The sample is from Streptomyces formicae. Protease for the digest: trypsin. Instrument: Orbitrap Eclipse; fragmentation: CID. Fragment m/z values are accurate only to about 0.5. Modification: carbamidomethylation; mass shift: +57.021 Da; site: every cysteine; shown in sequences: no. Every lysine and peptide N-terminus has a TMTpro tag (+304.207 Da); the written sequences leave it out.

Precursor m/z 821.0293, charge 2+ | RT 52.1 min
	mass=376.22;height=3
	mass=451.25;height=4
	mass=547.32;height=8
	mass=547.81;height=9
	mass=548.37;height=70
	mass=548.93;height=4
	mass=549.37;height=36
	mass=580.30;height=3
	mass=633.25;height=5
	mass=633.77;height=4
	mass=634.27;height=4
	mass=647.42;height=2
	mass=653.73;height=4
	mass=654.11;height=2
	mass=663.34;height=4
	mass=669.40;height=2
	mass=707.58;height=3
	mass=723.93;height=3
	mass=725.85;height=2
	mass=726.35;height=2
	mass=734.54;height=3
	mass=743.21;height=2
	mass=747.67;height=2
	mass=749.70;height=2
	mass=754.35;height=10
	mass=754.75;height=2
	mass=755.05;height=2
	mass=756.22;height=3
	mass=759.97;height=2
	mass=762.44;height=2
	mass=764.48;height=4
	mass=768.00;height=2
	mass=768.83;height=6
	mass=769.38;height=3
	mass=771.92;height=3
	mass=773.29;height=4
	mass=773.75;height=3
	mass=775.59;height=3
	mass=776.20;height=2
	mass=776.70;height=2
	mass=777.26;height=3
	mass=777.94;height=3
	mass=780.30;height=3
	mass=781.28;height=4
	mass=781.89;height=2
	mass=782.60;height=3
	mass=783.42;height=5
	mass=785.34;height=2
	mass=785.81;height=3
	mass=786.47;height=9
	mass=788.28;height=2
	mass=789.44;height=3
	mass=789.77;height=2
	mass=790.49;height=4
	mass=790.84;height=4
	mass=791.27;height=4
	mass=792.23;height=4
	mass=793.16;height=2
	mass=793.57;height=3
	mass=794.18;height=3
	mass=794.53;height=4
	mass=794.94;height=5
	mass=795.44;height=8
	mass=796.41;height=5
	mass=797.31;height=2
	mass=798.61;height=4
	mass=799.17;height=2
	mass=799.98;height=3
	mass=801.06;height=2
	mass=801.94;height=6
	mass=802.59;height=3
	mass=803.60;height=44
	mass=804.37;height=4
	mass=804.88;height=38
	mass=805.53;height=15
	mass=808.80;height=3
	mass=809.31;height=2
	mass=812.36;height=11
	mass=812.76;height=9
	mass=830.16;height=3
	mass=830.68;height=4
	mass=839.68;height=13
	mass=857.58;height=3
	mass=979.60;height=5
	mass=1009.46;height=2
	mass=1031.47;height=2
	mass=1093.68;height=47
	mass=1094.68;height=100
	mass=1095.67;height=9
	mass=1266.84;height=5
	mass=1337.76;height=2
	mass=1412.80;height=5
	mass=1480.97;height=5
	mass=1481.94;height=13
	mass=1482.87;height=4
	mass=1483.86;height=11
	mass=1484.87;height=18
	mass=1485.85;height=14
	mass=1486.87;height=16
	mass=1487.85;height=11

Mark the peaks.
451.25: y_1+ +K
548.37: y_2+ +P
663.34: y_3+ +D
376.22: b_1+ +A
1093.68: b_5+
812.36: precursor-H2O++

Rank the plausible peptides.
AGLKDPK, probable, 90%

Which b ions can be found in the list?
b1 and b5.